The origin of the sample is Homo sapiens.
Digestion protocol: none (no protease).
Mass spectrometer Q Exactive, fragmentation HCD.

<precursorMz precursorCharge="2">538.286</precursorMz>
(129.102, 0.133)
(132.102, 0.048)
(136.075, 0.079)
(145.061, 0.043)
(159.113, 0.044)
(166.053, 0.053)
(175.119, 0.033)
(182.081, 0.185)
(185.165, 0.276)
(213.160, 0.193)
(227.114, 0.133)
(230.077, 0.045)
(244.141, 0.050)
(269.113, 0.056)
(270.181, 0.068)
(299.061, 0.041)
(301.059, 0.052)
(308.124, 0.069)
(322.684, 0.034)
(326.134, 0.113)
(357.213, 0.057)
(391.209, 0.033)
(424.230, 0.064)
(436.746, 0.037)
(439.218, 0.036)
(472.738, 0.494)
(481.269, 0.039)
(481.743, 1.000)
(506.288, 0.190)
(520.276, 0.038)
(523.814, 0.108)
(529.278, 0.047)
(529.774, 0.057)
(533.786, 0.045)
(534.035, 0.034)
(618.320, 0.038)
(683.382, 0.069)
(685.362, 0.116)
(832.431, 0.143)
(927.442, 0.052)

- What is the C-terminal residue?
  Leucine or isoleucine, written L/I.

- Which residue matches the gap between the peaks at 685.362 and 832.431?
  The match is phenylalanine (F): gap 147.069, residue mass 147.068.

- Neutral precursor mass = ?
  1074.557 Da [(m/z − 1.00728) × 2].

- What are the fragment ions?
  132.102: y1
227.114: b2-NH3
244.141: b2
322.684: b5²⁺
391.209: b3
472.738: b8²⁺
529.278: precursor-H2O²⁺
529.774: precursor-NH3²⁺
685.362: y6
832.431: y7
927.442: b8-NH3

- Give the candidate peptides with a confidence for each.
  SRFPRQGDL - 98%

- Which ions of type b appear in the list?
  b2, b3, b5 and b8.